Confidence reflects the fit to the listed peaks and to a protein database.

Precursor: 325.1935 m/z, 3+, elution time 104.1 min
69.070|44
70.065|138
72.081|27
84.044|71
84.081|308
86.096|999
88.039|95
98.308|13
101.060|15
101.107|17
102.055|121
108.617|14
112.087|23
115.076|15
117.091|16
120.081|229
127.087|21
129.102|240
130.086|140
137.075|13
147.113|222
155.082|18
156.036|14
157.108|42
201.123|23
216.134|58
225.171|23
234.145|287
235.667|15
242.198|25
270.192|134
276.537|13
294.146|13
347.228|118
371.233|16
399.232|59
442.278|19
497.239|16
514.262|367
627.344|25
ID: RIEDLLSK
Confidence: 99%
Next best: none
Mass error: -1.8 ppm
Share of listed intensity explained: 83%
Bond coverage: 6 of 7
Neutral mass: 972.559 Da
Residues the ladder does not order: R1-I2
Fragment matches:
y1: 147.113
y2: 234.145
y3: 347.228
b2: 270.192
b3: 399.232
b4: 514.262
b5: 627.344
y1-H2O: 129.102
y1-NH3: 130.086
y2-H2O: 216.134
b2-NH3++: 127.087
b4-NH3: 497.239
a2: 242.198
int(LS): 201.123
imm(E-H2O): 84.044
imm(K-NH3): 84.081
imm(L/I): 86.096
imm(D): 88.039
imm(K): 101.107
imm(E): 102.055
imm(R-NH3): 112.087

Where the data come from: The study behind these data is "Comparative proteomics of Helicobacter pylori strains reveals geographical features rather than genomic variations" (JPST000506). Sample details: organism: Helicobacter pylori. Cleaved with trypsin.